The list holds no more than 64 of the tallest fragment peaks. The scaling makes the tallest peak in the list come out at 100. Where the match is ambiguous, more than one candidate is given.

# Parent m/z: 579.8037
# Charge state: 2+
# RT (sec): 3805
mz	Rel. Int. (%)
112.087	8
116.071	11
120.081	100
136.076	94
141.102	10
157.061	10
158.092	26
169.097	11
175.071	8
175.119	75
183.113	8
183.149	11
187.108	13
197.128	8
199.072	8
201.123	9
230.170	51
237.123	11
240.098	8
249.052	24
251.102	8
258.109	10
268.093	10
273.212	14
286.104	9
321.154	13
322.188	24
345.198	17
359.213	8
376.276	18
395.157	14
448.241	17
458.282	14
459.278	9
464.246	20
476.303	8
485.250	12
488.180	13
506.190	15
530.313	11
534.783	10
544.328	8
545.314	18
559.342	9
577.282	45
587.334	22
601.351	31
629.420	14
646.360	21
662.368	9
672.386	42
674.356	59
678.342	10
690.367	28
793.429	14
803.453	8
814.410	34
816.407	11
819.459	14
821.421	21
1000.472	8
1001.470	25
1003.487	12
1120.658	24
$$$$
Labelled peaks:
m/z 175.119: y1 +R
m/z 485.250: y3 +FY
m/z 814.410: y6 +LSE
m/z 345.198: b1 +[TMT6plex]-D
m/z 458.282: b2 +L
m/z 545.314: b3 +S
m/z 674.356: b4 +E
m/z 821.421: b5 +F
m/z 158.092: y1-NH3
m/z 321.154: y2-NH3
m/z 646.360: a4
m/z 793.429: a5
m/z 112.087: immonium R-NH3
m/z 120.081: immonium F
m/z 136.076: immonium Y
m/z 230.170: tag ion
Candidate: [TMT6plex]-DLSEFYR
Est. probability: 0.98
Competing matches: none
Mods: a TMT 6/10/11-plex tag on the N-terminus | Theoretical neutral mass: 1157.5920 Da | Explained intensity: 46% | Backbone bonds with an ion: 6 of 6 | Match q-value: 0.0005 | Protein's organism: Homo sapiens | Order taken from the database: none

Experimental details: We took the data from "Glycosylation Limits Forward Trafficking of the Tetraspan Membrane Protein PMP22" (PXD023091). Sample species: Homo sapiens. The study asks how N-glycosylation and ER quality control factors limit plasma membrane trafficking of PMP22 and its Charcot-Marie-Tooth disease variants. Myc-tagged wild type, glycosylation-deficient N41Q and unstable L16P PMP22 were expressed in HEK293 cells and co-immunoprecipitated with anti-myc beads; interacting proteins were quantified by TMT 6-plex against mock (untagged) controls. Experimental condition: strain: HEK293; material: cell lysate; treatment: anti-myc co-immunoprecipitation (PMP22 bait); extract: anti-myc immunoprecipitate; method: TMT 6-plex, MudPIT LC-MS/MS. The proteins were cleaved with trypsin. The fragments were produced by HCD.